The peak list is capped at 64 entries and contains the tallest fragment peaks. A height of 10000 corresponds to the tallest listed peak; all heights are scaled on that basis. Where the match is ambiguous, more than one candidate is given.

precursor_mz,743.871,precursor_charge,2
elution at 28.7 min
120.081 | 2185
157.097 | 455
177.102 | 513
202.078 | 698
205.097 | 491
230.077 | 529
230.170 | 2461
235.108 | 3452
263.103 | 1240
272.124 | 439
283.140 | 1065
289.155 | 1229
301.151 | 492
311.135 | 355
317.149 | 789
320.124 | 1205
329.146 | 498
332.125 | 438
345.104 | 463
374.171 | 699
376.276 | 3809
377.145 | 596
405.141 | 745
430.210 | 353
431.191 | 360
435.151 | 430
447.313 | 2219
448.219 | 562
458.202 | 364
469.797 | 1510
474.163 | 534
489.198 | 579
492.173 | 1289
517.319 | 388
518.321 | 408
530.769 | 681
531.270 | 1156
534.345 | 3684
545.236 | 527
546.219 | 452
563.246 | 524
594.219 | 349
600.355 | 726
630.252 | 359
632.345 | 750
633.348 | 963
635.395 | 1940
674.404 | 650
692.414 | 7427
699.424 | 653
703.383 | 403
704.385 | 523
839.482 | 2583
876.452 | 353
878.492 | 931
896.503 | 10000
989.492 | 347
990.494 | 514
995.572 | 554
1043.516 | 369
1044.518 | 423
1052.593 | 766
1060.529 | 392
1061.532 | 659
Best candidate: DFGDGVGFGTSAK(+229.16)
Probability correct: 99%
PTMs: a TMT 6/10/11-plex tag on K13
Molecular formula: C63[13C]4H100N15[15N]O22
Backbone bonds with an ion: 11 of 12
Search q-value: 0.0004
Order not fixed by the main ion series: D1-F2
Fragment annotation: y7 (896.50) | y5 (692.41) | y1 (376.28) | y3 (534.35) | a2 (235.11) | y6 (839.48) | cleaved tag (230.17) | y2 (447.31) | imm F (120.08) | y4 (635.40) | b5 (492.17) | b2 (263.10) | b3 (320.12) | y7-H2O (878.49) | y9 (1052.59) | y5-H2O (674.40) | int(FGDG) (377.15) | y8 (995.57) | b5-H2O (474.16) | int(GDG) (230.08) | int(FG-CO) (177.10) | int(GDGV) (329.15) | int(FG) (205.10) | int(GV) (157.10) | int(DGV) (272.12) | b4 (435.15) | y3-NH3 (517.32) | b7-H2O (630.25)

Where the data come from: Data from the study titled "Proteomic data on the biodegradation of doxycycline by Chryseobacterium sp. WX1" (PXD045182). The sample was taken from Chryseobacterium sp. P567. Conditions of this sample: strain: WX1; material: cells; time: 24 h; medium: doxycycline degradation medium. The proteins underwent trypsin digestion. The mass spectrometer used was Orbitrap Exploris 480, with HCD as the fragmentation method.